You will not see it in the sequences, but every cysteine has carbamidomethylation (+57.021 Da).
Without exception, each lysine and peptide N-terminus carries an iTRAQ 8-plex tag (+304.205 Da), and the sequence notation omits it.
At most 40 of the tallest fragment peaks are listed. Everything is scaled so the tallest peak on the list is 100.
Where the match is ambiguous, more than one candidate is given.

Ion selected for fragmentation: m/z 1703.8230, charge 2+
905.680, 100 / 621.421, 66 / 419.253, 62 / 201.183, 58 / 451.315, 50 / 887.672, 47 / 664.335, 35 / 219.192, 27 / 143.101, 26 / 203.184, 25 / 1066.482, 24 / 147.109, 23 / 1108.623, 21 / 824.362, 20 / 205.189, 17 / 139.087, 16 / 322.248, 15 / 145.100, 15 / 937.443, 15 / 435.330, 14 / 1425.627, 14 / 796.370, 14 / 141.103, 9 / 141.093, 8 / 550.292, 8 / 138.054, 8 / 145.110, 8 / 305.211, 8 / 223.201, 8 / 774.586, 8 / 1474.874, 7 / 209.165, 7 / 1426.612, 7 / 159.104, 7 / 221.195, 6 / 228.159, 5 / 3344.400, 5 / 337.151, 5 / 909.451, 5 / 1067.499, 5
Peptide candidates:
1) NMNCIEMGGNPLENSGFEPGAFDGLK (probable, 90%)
Theoretical neutral mass: 3405.6253 Da
Explained intensity: 41%
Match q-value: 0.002
Protein: Biglycan (BGN, P21810)
Location: 184-209
Protein's organism: Homo sapiens
Ion assignments: 451.315 [y1]; 621.421 [y3]; 1108.623 [y8]; 419.253 [b1]; 550.292 [b2]; 664.335 [b3]; 824.362 [b4]; 937.443 [b5]; 1066.482 [b6]; 1425.627 [b10]; 796.370 [a4]; 909.451 [a5]; 305.211 [whole tag]

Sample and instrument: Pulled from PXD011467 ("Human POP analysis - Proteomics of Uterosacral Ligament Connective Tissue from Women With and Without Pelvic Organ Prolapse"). Species sampled: Homo sapiens. Sample details: material: uterosacral ligament connective tissue. The digest was prepared with trypsin. The instrument used was Q Exactive.